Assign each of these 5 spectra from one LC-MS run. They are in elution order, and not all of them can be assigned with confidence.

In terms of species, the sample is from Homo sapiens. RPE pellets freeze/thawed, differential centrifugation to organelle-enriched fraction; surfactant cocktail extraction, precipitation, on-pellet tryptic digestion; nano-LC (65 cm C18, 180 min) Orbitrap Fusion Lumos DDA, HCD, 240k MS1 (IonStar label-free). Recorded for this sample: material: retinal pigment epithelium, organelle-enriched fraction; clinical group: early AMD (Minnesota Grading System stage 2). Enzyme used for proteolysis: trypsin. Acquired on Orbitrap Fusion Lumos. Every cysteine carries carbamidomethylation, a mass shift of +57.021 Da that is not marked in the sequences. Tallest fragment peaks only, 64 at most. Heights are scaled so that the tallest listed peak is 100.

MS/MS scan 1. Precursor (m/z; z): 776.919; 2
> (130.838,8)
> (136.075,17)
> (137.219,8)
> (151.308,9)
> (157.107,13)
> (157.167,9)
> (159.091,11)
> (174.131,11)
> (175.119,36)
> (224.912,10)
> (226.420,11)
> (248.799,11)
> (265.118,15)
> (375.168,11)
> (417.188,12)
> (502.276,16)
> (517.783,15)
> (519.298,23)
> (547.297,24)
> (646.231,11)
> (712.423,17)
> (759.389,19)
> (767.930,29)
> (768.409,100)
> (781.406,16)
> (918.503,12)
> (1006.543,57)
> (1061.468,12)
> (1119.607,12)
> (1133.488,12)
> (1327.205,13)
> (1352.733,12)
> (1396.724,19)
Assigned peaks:
- y1 +R, 175.119
- y5, 519.298
- y10, 1006.543
- y11 +I, 1119.607
- y13 +YN, 1396.724
- b4, 547.297
- b6 +PH, 781.406
- b9++ +GPV, 517.783
- y1-H2O, 157.107
- b3-NH3, 417.188
- precursor-H2O++, 767.930
- precursor-NH3++, 768.409
- immonium Y, 136.075
Rank 1: RYNIPHGPVVGSTR
Assignment confidence: 90%
Competing matches: none

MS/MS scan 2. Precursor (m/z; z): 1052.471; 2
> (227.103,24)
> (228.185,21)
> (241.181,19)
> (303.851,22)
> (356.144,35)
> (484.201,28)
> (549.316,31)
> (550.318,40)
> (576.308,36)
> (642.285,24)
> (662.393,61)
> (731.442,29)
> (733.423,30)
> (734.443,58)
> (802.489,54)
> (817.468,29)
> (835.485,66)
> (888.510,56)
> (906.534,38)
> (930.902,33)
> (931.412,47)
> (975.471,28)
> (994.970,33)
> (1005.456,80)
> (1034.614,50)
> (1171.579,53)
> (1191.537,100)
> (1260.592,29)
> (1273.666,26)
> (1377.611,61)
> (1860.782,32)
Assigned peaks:
- y5, 576.308
- y9, 1005.456
- y10 +W, 1191.537
- y11 +W, 1377.611
- y15, 1860.782
- y15++, 930.902
- b2-NH3, 227.103
- internal PEE, 356.144
- internal PEEQ, 484.201
- y15++ iso1, 931.412
Rank 1: DKPEEQWWNAEDSEGKR
Assignment confidence: 90%
Competing matches: none

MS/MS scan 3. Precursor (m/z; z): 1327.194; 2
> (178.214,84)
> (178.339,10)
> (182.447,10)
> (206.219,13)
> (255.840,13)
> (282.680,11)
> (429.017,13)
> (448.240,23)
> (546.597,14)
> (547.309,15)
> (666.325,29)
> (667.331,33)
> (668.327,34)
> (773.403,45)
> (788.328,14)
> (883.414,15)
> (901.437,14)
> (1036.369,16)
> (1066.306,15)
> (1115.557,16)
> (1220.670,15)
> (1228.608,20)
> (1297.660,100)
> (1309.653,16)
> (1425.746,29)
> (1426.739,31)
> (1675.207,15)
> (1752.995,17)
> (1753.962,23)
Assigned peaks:
- y4, 448.240
- y5 +V, 547.309
- y7 +PE, 773.403
- y12, 1297.660
- y13 +K, 1425.746
- y16 +TLL, 1752.995
- b10, 788.328
- b11 +I, 901.437
- b13 +TL, 1115.557
- b11-H2O, 883.414
- y13 iso1, 1426.739
Rank 1: LTGAGGGGCGITLLKPGLEQPEVEATK
Assignment confidence: 90%
Competing matches: none

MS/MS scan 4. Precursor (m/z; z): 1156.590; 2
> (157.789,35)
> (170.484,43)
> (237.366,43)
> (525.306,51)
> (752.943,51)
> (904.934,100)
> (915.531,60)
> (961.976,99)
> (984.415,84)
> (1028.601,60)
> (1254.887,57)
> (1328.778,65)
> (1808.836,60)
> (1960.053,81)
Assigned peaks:
- y8, 915.531
- y9 +L, 1028.601
- y12 +GKD, 1328.778
- b9, 984.415
- b17, 1808.836
- b17++, 904.934
Rank 1: LPMASSMEHGKDLPSVQLLMK
Assignment confidence: 60%
Competing matches: none

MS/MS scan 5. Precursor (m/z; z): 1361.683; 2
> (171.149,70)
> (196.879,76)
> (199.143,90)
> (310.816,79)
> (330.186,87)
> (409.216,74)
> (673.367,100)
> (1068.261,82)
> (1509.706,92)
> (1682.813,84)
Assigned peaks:
- y5, 673.367
- y14, 1682.813
- b2 +VV, 199.143
- b3 +M, 330.186
- b14, 1509.706
- a2, 171.149
Rank 1: VVMITGDNPLTACHVAQELHFIEK
Assignment confidence: 60%
Competing matches: none